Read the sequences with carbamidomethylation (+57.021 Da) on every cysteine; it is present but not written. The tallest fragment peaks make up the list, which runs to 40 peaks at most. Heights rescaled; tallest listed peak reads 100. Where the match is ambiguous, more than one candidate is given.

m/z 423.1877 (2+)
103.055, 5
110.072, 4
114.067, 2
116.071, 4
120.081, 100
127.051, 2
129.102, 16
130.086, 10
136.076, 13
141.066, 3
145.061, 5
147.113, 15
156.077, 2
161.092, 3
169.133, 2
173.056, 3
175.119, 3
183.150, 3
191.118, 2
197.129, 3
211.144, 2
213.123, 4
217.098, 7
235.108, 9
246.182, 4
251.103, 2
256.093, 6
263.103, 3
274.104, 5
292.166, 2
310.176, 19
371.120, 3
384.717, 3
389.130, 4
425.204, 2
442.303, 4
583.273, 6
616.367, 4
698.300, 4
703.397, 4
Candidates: {"FDGTDYK": "secure"}
PTMs: none
Chemical formula: C38H52N8O14
Matched intensity: 74%
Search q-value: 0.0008
Protein match: Pro-epidermal growth factor (Egf, P07522)
Species: Rattus norvegicus
Observed mass: 844.361 Da
Termini: one end was not made by the enzyme
Order not shown by the fragments: G3-T4
Peak labels:
  120.081 immonium F
  129.102 y1-H2O
  130.086 y1-NH3
  136.076 immonium Y
  145.061 int(DG-CO)
  147.113 y1
  173.056 int(DG)
  235.108 a2
  256.093 int(DGT-H2O)
  263.103 b2
  274.104 int(DGT)
  292.166 y2-H2O
  310.176 y2
  389.130 int(DGTD)
  425.204 y3
  583.273 y5
  698.300 y6

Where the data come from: Species: Rattus norvegicus. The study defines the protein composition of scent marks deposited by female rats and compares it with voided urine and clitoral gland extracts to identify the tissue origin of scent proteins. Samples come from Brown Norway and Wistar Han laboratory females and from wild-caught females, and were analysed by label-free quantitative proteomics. Recorded for this sample: method: nanoLC-MS/MS, data-dependent acquisition, label-free. Proteolytic enzyme: trypsin.